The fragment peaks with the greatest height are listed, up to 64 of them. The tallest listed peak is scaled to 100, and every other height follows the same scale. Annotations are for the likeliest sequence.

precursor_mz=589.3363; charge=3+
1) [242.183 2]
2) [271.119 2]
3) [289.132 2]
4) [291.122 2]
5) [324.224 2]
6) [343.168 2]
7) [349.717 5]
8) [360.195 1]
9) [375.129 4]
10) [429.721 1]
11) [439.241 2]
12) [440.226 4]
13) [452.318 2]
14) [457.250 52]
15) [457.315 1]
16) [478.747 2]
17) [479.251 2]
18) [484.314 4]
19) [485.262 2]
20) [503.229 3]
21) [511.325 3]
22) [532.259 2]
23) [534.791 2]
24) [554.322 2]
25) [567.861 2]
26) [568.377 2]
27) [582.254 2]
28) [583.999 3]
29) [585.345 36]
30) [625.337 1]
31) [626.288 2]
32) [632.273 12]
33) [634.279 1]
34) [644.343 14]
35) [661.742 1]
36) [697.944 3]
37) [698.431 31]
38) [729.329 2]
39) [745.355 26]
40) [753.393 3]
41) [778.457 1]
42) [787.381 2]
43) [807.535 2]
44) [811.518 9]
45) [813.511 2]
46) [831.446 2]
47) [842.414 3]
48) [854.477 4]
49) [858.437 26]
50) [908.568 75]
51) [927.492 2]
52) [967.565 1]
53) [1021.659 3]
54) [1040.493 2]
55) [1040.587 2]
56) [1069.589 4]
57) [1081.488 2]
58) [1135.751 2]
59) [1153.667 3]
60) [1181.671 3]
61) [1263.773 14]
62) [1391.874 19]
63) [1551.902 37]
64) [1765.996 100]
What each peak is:
360.195	y(3)
457.250	y(4)
585.345	y(5)
698.431	y(6)
349.717	y(6)^2
811.518	y(7)
908.568	y(8)
1021.659	y(9)
511.325	y(9)^2
567.861	y(10)^2
1263.773	y(11)
1391.874	y(12)
1551.902	y(13)
375.129	b(3)
503.229	b(4)
632.273	b(5)
745.355	b(6)
858.437	b(7)
429.721	b(7)^2
534.791	b(9)^2
1181.671	b(10)
343.168	y(3)-17
439.241	y(4)-18
440.226	y(4)-17
1153.667	a(10)
1765.996	precursor
289.132	internal C[Carbamidomethyl]K
484.314	internal KELL
Matches:
* DVC[Carbamidomethyl]KELLPLIKPQGR | 99%
PTMs: carbamidomethylation on C3; Elemental formula: C78H136N22O22S; Precursor mass error: -2.8 ppm; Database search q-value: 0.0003; Source protein: Carbonyl reductase [NADPH] 1 (Cbr1, P48758); Species: Mus musculus; Neutral mass: 1764.987 Da; Residues whose order the peaks leave open: D1-V2, Q13-R15

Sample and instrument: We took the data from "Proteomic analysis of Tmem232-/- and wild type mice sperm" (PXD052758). Species: Mus musculus. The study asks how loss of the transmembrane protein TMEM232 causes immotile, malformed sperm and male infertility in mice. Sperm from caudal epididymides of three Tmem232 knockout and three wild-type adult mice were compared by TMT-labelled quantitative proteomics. Peptides were produced with trypsin as the protease. Instrument of acquisition: timsTOF Pro. These are deconvoluted peaks, so an ion of higher charge, the precursor included, can appear at its 1+ m/z.